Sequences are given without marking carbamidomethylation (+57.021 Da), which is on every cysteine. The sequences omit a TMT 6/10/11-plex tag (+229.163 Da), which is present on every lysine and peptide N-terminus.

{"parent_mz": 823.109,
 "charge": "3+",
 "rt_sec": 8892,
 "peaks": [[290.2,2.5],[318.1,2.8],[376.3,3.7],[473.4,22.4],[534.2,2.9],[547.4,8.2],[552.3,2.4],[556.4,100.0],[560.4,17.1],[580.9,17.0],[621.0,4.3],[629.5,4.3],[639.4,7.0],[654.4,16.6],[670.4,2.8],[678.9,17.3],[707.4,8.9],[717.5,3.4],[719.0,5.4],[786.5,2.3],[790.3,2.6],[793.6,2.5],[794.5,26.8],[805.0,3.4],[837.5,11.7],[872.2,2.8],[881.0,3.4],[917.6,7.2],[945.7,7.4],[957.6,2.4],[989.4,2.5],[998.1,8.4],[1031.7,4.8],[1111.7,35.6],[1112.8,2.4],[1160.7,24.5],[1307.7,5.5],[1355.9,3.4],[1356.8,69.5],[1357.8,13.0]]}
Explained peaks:
- y1, 376.3
- y2, 473.4
- y3, 560.4
- y4, 707.4
- y5, 794.5
- y6, 957.6
- y8, 1111.7
- y8++, 556.4
- y10, 1307.7
- y10++, 654.4
- b5, 717.5
- b7, 917.6
- b8, 1031.7
- b9, 1160.7
- b9++, 580.9
- b10++, 629.5
- b11, 1356.8
- b11++, 678.9
- b14++, 837.5
- b15++, 881.0
- b17++, 998.1
- b6-H2O, 786.5
- b15-H2O++, 872.2
- b16-H2O++, 945.7
- y8 isotope, 1112.8
- b11 isotope, 1357.8
Top hit: LSGTESLNEPVPGYSFSPK
Confidence: 0.99
Mods: only the fixed ones
Bond coverage: 12 of 18
Protein match: CWF19-like protein 1 (CWF19L1, Q69YN2)
Position in protein: 113-131
Organism: Homo sapiens
Measured neutral mass: 2466.305 Da
Order not shown by the fragments: L1-E5, S6-L7, P12-G13

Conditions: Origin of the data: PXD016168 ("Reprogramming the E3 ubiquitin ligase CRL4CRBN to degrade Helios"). Sample origin: Homo sapiens. Experimental condition: run type: fraction series; strain: Jurkat; material: cells; health: T-cell acute lymphoblastic leukemia cell line; time: 4 hours; tmt channels: vehicle (DMSO) x3, ALV1 1 µM, ALV2 1 µM; fraction: 15. The proteins had been digested by trypsin. The measurements used Orbitrap Fusion Lumos as the mass spectrometer and CID for fragmentation. MS2 resolution: low (0.5 m/z tolerance).